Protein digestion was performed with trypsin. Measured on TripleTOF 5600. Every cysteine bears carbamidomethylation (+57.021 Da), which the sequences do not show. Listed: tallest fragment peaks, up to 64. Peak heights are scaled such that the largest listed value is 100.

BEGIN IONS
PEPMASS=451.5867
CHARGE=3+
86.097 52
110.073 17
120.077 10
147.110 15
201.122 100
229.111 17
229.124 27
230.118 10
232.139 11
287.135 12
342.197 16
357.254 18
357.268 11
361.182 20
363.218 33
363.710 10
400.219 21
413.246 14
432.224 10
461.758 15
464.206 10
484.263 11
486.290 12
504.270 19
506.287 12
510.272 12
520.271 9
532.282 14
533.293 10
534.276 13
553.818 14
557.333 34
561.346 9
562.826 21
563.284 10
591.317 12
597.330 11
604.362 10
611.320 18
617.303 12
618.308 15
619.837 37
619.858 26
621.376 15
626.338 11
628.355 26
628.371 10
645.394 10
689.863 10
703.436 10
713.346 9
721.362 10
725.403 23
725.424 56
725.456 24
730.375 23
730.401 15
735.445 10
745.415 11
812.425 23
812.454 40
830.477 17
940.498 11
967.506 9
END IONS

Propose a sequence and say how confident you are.
DILAQSPAAEPLK (99%)

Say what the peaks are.
- 357.254: y3
- 486.290: y4
- 557.333: y5
- 628.371: y6
- 725.424: y7
- 363.218: y7^2
- 812.454: y8
- 940.498: y9
- 506.287: y10^2
- 562.826: y11^2
- 229.124: b2
- 342.197: b3
- 413.246: b4
- 461.758: y9-H2O^2
- 553.818: y11-H2O^2
- 201.122: a2
- 287.135: internal-AQS
- 400.219: internal-LAQS
- 86.097: imm. L/I

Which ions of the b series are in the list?
b2, b3 and b4.